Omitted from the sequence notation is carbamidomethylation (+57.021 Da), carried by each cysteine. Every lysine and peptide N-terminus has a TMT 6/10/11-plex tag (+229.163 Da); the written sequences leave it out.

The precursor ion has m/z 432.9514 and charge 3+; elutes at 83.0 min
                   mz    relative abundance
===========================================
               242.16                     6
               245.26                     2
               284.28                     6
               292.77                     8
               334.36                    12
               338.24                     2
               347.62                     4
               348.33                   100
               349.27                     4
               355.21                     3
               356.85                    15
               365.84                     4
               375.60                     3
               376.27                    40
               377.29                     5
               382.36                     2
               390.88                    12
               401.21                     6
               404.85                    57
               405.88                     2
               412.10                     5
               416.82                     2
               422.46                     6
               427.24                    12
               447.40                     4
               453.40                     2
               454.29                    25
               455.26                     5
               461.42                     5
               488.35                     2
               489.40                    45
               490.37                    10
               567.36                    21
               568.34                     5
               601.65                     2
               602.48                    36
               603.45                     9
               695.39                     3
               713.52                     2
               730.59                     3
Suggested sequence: SHLQLIK
Estimated confidence: almost certain
Formula: C54[13C]8H107N13[15N]2O14; Theoretical neutral mass: 1295.8331 Da; Precursor mass error: -0.6 ppm; Explained intensity: 79%; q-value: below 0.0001; Protein: Dedicator of cytokinesis protein 10 (DOCK10, Q96BY6); Location: 1606-1612
Annotated peaks:
| m/z | ion |
|---|---|
| 245.26 | y2^2 |
| 348.33 | b4^2 |
| 365.84 | y4^2 |
| 376.27 | y1 |
| 377.29 | y1 isotope |
| 404.85 | b5^2 |
| 422.46 | y5^2 |
| 427.24 | precursor-H2O^3 |
| 454.29 | b2 |
| 455.26 | b2 isotope |
| 461.42 | b6^2 |
| 489.40 | y2 |
| 490.37 | y2 isotope |
| 567.36 | b3 |
| 568.34 | b3 isotope |
| 602.48 | y3 |
| 603.45 | y3 isotope |
| 695.39 | b4 |
| 713.52 | y4-NH3 |
| 730.59 | y4 |

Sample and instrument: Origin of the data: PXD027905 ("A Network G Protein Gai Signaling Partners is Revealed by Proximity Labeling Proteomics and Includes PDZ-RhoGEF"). Sample source (organism): Homo sapiens. Reduction with DTT, chloroacetamide alkylation, trypsin digestion, C18 desalting, TMT10plex labeling, pooled, high-pH reversed-phase fractionation into 8 fractions; nano-LC C18 50 cm, Orbitrap Fusion, multinotch SPS-MS3 quantitation. Proteolysis was carried out with trypsin. Peptides were fragmented with CID and the spectra were recorded on Orbitrap Fusion. Fragments were measured at unit resolution, so match them within 0.5 m/z.